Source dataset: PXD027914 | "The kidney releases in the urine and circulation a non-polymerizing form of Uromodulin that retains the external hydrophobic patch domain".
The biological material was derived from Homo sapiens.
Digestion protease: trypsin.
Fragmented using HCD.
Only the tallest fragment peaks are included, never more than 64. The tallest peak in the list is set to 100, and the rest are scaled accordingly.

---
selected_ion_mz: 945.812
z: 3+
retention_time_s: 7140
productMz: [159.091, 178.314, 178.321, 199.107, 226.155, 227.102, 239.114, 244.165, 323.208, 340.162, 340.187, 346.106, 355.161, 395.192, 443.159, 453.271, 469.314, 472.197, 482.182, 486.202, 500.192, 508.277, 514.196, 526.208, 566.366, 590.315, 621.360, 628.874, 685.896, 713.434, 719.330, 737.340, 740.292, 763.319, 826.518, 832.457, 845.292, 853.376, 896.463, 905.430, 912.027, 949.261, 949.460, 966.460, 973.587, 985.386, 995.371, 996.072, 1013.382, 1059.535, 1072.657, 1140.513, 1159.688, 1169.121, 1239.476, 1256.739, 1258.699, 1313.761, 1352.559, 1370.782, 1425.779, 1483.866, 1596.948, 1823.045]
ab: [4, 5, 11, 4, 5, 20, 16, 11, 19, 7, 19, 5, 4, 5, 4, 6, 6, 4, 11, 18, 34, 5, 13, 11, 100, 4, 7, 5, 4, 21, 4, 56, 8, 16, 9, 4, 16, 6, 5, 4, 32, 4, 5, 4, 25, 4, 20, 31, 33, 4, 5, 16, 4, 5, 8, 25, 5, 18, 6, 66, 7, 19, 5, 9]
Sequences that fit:
1) THTC(+57.02)PPC(+47.98)PAPELLGGPSVFLFPPKPK [0.85]
Modifications: carbamidomethylation on C4 and trioxidation on C7 | Intensity explained: 76% | Order not fixed by the main ion series: T1-H2, P5-C7, P8-A9, P10-E11, P23-K24, P25-K26
Peaks accounted for:
y(5) 566.37
y(13) 1370.78
b(4) 500.19
b(9) 1013.38
y(17)++ 912.03
y(19)++ 996.07
y(11) 1256.74
y(8) 973.59
y(6) 713.43
b(9)-H2O 995.37
int. PE 227.10
int. PPK 323.21
y(14) 1483.87
int. PEL 340.19
y(12) 1313.76
b(2) 239.11
b(7) 845.29
int. PPC(+47.98)PA 514.20
b(4)-H2O 482.18
y(2) 244.17
y(17) 1823.05
y(7) 826.52
b(11) 1239.48
b(3) 340.16
int. PAPELL 621.36
int. PELL 453.27
y(4) 469.31
b(12) 1352.56
y(2)-H2O 226.16
int. PAPEL 508.28
y(15) 1596.95
y(9) 1072.66
int. PAPE 395.19
int. PPC(+47.98) 346.11
y(11)++ 628.87
a(9) 985.39
y(10) 1159.69
int. PE-CO 199.11
y(13)++ 685.90
a(4) 472.20
int. PPC(+47.98)P 443.16